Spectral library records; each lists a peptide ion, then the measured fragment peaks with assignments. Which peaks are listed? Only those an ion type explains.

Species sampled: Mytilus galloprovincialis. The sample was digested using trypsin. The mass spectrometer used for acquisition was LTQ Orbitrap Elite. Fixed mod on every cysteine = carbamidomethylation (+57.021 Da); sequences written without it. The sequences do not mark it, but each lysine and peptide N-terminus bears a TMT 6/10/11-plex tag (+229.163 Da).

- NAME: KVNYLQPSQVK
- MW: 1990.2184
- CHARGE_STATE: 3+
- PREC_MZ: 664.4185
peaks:
101.07 0.078 immonium Q, 136.08 0.148 immonium Y, 230.17 0.486 intact tag, 295.14 0.068 internal QPS-H2O, 313.15 0.078 internal QPS,
343.75 0.067 b2++, 376.28 0.407 y1, 475.35 0.207 y2, 559.44 0.045 a1, 586.38 0.065 y3-NH3,
587.43 0.264 b1, 602.88 0.061 b6++, 603.41 0.091 y3, 658.51 0.130 a2, 672.43 0.028 y4-H2O,
686.50 0.035 b2, 690.44 0.275 y4, 772.55 0.166 a3, 787.49 0.553 y5, 800.54 0.763 b3,
898.53 0.083 y6-NH3, 915.54 0.027 y6, 935.61 1.000 a4, 963.61 0.598 b4, 1028.64 0.028 y7,
1048.70 0.217 a5, 1076.70 0.339 b5
//
Match confidence: 99%

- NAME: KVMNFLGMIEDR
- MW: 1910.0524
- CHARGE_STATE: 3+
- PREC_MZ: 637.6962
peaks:
104.05 0.109 immonium M, 120.08 0.394 immonium F, 158.09 0.143 y1-NH3, 175.12 1.000 y1, 230.17 0.991 intact tag,
273.12 0.180 y2-NH3, 290.15 0.426 y2, 294.22 0.139 b1++, 302.16 0.087 internal LGM, 343.76 0.072 b2++,
358.16 0.064 internal IED, 402.16 0.065 y3-NH3, 409.28 0.152 b3++, 419.19 0.111 y3, 532.28 0.117 y4,
559.44 0.214 a1, 587.43 0.093 b1, 596.37 0.143 b6++, 663.32 0.067 y5, 720.34 0.713 y6,
833.43 0.269 y7, 931.58 0.617 b4, 980.49 0.123 y8, 1050.66 0.450 a5, 1078.66 0.255 b5,
1094.53 0.236 y9, 1225.58 0.124 y10, 1248.76 0.620 b7, 1324.65 0.142 y11
//
Match confidence: 99%

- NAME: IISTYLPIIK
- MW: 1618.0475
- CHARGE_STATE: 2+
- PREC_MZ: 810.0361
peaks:
136.08 0.111 immonium Y, 230.17 1.000 intact tag, 315.26 0.356 a1, 324.23 0.031 internal LPI, 334.14 0.039 internal STY-H2O,
343.26 0.441 b1, 352.15 0.055 internal STY, 376.28 0.294 y1, 428.34 0.050 a2, 456.34 0.227 b2,
465.24 0.041 internal ISTY, 489.36 0.188 y2, 525.36 0.031 b3-H2O, 543.37 0.229 b3, 602.45 0.028 y3,
616.43 0.059 a4, 626.41 0.116 b4-H2O, 644.42 0.335 b4, 699.50 0.514 y4, 779.49 0.151 a5,
789.48 0.064 b5-H2O, 807.49 0.297 b5, 812.58 0.049 y5, 920.57 0.229 b6, 1076.70 0.024 y7
//
Match confidence: 99%

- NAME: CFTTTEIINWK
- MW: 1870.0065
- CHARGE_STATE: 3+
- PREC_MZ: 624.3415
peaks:
102.05 0.198 immonium E, 120.08 0.205 immonium F, 159.09 0.201 immonium W, 185.09 0.084 internal TT-H2O, 203.10 0.069 internal TT,
230.17 0.946 intact tag, 362.21 0.160 a1, 376.28 1.000 y1, 390.20 0.505 b1, 537.27 0.623 b2,
562.36 0.484 y2, 620.31 0.148 b3-H2O, 638.32 0.652 b3, 659.37 0.196 y3-NH3, 676.40 0.648 y3,
721.35 0.189 b4-H2O, 739.36 0.532 b4, 789.48 0.249 y4, 812.42 0.144 a5, 822.40 0.525 b5-H2O,
840.41 0.459 b5, 941.46 0.536 a6, 951.44 0.122 b6-H2O, 969.45 0.907 b6
//
Match confidence: 99%